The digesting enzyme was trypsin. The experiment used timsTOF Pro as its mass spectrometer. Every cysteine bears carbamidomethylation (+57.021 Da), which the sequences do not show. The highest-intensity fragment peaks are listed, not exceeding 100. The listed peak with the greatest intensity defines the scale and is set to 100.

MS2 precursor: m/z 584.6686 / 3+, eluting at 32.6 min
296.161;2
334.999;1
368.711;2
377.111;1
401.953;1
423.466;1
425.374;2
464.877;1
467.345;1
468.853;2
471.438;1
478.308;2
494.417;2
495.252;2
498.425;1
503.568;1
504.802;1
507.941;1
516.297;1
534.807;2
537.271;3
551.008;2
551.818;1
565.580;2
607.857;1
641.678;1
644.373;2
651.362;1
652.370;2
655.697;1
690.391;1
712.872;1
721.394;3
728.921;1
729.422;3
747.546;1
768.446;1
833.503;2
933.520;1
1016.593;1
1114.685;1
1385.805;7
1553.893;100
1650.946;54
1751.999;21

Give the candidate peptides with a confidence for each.
TPPAVNRPVVALYAGAR, probability 99%

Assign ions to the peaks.
| m/z | ion |
|---|---|
| 537.27 | y(5) |
| 721.39 | y(7) |
| 1016.59 | y(10) |
| 1385.81 | y(13) |
| 728.92 | y(14)++ |
| 1553.89 | y(15) |
| 1650.95 | y(16) |
| 296.16 | b(3) |
| 368.71 | b(7)++ |
| 516.30 | b(10)++ |
| 551.82 | b(11)++ |
| 1752.00 | p |

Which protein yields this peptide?
Nicotinate-nucleotide--dimethylbenzimidazole phosphoribosyltransferase (CCNA_01367, A0A0H3C745), residues 48 to 64.

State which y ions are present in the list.
y5, y7, y10, y13, y14, y15 and y16.